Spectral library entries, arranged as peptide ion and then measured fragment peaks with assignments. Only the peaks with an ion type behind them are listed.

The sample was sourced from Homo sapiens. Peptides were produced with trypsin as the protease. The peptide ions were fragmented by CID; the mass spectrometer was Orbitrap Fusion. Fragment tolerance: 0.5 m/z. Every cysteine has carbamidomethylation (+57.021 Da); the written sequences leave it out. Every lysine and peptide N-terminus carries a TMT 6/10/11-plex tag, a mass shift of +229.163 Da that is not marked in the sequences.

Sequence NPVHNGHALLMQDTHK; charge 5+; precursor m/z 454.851
• 257.20 304 = y2^2+
• 376.40 178 = y1
• 390.89 162 = b9^3+
• 428.48 81 = b10^3+
• 429.54 98 = y9^3+ or y5^2+
• 475.19 39 = y10^3+
• 493.60 303 = b7^2+
• 513.40 44 = y2
• 515.01 98 = b12^3+
• 529.23 445 = b8^2+
• 540.48 76 = b3
• 551.62 686 = y7^2+
• 553.24 727 = b13^3+
• 578.05 999 = y13^3+
• 585.79 287 = b9^2+
• 608.27 165 = y8^2+
Probability: 0.99

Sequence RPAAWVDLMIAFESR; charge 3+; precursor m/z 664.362
• 262.04 105 = y2
• 456.04 144 = b6^2+
• 513.28 999 = b7^2+
• 538.02 211 = y4
• 569.99 247 = b8^2+
• 609.10 216 = y5
• 635.48 226 = b9^2+
• 683.83 158 = y11^2+
• 722.53 116 = y6
• 853.38 112 = y7
• 865.24 570 = b13^2+
• 966.49 118 = y8
Probability: 0.99